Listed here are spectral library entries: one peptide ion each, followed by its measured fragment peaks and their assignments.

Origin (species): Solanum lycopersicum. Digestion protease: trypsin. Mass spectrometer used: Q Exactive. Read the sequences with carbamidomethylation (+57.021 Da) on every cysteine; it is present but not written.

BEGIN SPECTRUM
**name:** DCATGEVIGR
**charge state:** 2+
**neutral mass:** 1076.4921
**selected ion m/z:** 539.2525
# Peak m/z,int,ion
110.071,205,
120.081,184,
129.102,1000,
130.086,152,
133.061,649,
136.076,163,
147.113,410,
159.077,156,
175.120,613,y1
183.149,212,
185.056,382,
197.129,123,
204.135,199,
211.146,116,
232.141,134,y2
256.093,153,
274.188,728,
276.066,176,b2
301.061,181,
312.169,132,
418.244,134,
522.299,155,
526.274,239,
574.829,143,
625.346,519,
630.360,461,y6
661.344,124,
731.402,721,y7
760.366,154,
802.446,632,y8
835.480,223,
END SPECTRUM
Reliability: 99%

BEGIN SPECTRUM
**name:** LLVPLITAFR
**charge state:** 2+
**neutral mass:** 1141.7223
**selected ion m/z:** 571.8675
# Peak m/z,int,ion
183.149,218,int PL-CO
199.181,383,a2
211.144,96,int PL
213.087,50,
225.720,82,
227.175,614,b2
324.231,42,int PLI
409.249,59,y7^2+
494.272,163,y4
607.359,276,y5
720.437,209,y6
817.493,1000,y7
916.551,84,y8
917.569,53,
END SPECTRUM
Reliability: 99%

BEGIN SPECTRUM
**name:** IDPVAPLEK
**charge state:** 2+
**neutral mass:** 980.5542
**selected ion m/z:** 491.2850
# Peak m/z,int,ion
110.072,368,
120.081,313,
129.102,492,y1-H2O
130.086,158,y1-NH3
136.076,200,
141.102,107,
147.113,255,y1
157.133,61,
159.092,57,
169.134,690,int PV-CO
175.119,233,
183.113,225,
183.149,57,int PL-CO
187.144,434,
197.129,359,int PV
201.123,397,a2
211.144,104,int PL
213.086,98,int DP
215.139,173,
229.118,203,b2
255.145,60,
258.145,210,y2-H2O
268.165,198,int PVA
276.158,178,y2
340.186,273,int PLE
377.230,667,y7^2+
389.238,59,y3
411.223,116,int APLE
486.292,1000,y4
506.261,118,
539.321,60,y5-H2O
557.330,952,y5
607.349,104,int PVAPLE
653.326,136,
656.397,462,y6
707.348,287,
753.452,520,y7
766.406,253,
800.404,104,
867.378,153,
END SPECTRUM
Reliability: 99%

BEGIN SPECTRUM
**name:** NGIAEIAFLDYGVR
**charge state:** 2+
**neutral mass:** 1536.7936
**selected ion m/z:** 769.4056
# Peak m/z,int,ion
120.081,459,imm(F)
129.102,150,
136.076,308,imm(Y)
144.077,74,a2
159.092,84,
169.134,94,
172.072,767,b2
173.128,87,
175.119,111,y1
201.124,119,
215.139,92,
226.119,169,
243.133,75,
261.126,92,
285.157,539,b3
314.134,91,
317.709,78,
339.203,149,
353.220,84,
356.193,83,b4
357.211,133,
413.208,127,
446.259,115,
470.299,86,
494.274,482,y4
512.274,140,
625.359,139,
718.386,273,
869.453,153,y7
870.455,355,
940.482,485,y8
941.491,549,y8 13C
957.523,812,
1053.569,109,y9
1054.580,569,
1070.602,293,
1183.641,460,
1253.647,153,y11
1254.652,1000,
END SPECTRUM
Reliability: 99%

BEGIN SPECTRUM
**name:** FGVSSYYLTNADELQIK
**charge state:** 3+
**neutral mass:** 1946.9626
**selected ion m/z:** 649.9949
# Peak m/z,int,ion
110.071,226,
120.081,1000,imm(F)
129.102,370,y1-H2O
130.086,101,y1-NH3
133.085,65,
136.076,787,imm(Y)
147.102,117,
147.113,264,y1
159.091,81,
169.097,102,int VS-H2O
171.149,282,
173.128,75,
175.118,107,
183.149,137,
185.165,246,
187.107,73,int VS
201.122,68,
205.097,70,b2
211.144,74,
213.159,76,
215.137,65,int LT
217.082,84,
226.383,94,
242.150,95,int LQ
244.166,244,
260.197,244,y2
267.110,129,
320.129,74,
346.139,98,
388.253,75,y3
501.341,84,y4
745.408,257,y6
760.409,116,
816.457,111,
824.410,122,
930.486,115,y8
END SPECTRUM
Reliability: 99%